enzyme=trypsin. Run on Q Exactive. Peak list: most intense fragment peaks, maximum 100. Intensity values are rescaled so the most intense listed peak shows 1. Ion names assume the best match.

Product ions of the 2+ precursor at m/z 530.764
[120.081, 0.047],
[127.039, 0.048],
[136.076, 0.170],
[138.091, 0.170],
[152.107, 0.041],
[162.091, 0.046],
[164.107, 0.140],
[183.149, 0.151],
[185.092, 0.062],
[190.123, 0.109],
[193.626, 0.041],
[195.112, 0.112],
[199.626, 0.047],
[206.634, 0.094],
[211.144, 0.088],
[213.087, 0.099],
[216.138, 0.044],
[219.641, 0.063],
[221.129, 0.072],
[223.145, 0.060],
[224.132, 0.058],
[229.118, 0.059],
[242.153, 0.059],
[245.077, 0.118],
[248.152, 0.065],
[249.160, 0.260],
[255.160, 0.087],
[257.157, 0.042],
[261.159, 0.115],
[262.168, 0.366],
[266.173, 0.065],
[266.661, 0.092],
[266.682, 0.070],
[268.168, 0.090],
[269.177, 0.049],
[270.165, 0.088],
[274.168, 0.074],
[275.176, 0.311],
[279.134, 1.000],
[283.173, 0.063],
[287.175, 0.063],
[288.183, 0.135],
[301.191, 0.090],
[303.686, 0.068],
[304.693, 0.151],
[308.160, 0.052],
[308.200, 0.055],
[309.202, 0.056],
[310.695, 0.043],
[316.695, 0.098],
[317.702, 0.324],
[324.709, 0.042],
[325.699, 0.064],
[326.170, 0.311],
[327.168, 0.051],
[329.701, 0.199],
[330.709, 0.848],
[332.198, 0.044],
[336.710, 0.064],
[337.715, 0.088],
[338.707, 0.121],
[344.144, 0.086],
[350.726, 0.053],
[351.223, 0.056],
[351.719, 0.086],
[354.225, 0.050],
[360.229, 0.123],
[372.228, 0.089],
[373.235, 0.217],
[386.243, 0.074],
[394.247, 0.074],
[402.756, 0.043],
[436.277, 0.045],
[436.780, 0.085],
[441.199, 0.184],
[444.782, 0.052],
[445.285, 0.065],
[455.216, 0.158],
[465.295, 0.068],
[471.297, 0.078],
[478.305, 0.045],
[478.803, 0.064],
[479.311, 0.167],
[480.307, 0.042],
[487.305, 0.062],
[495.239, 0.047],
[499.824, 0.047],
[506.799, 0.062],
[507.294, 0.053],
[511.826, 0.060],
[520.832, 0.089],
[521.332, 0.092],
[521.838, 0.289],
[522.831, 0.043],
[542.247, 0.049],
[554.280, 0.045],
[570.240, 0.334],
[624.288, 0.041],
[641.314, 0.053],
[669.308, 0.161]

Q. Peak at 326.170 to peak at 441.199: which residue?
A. With a residue mass of 115.027, aspartate (D) matches the gap of 115.029.

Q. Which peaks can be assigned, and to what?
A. {"136.076": "Imm-Y", "185.092": "a2", "213.087": "b2", "279.134": "y2", "308.160": "b3-H2O", "326.170": "b3", "344.144": "DEV internal", "441.199": "b4", "455.216": "PLDE internal", "542.247": "a5", "554.280": "PLDEV internal", "570.240": "b5", "641.314": "a6", "669.308": "b6"}

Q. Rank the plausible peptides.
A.
1. DPLDEVLPY - very high

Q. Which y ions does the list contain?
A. y2.

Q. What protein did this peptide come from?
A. Adenosine kinase (AA0117_g4449, A0A177DI48, Alternaria alternata), residues 204 to 212.

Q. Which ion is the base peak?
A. The annotation at m/z 279.134 is y2, which stands for the last 2 residues (PY), charge 1+.